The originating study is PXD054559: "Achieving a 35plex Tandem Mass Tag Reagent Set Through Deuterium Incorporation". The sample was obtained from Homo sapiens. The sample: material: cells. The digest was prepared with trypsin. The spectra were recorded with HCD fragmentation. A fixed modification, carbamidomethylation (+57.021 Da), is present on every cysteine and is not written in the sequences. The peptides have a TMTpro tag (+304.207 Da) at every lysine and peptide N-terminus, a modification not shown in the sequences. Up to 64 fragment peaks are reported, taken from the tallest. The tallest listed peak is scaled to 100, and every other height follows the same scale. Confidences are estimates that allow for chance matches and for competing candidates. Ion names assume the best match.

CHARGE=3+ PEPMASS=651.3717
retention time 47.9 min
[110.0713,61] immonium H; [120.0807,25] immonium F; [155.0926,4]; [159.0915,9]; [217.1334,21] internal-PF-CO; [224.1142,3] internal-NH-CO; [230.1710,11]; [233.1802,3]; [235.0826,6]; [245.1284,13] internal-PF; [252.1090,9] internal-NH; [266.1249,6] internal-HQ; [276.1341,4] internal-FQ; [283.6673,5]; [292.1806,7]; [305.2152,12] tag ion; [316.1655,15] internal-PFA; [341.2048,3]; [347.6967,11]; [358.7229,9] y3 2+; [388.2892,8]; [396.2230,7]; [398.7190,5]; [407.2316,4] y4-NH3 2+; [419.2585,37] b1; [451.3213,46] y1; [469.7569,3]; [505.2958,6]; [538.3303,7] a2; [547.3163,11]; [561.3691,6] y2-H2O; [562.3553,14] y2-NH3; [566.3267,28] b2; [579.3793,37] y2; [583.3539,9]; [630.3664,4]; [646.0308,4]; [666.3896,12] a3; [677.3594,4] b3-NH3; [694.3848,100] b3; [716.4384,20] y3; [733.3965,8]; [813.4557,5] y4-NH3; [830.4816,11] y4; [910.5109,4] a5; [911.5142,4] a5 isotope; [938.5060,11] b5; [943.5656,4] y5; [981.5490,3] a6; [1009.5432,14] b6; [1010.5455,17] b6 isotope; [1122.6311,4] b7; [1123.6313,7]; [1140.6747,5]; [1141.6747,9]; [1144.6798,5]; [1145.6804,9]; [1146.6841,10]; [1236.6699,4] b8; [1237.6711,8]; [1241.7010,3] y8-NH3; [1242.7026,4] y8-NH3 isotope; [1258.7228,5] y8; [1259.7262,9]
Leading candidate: NFQPFALNHQK [99%]
Modifications: only the fixed ones
Formula: C78[13C]14H140N20[15N]4O22
Theoretical neutral mass: 1951.0925 Da
Bonds covered: 9 of 10
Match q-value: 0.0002
Measured neutral mass: 1951.093 Da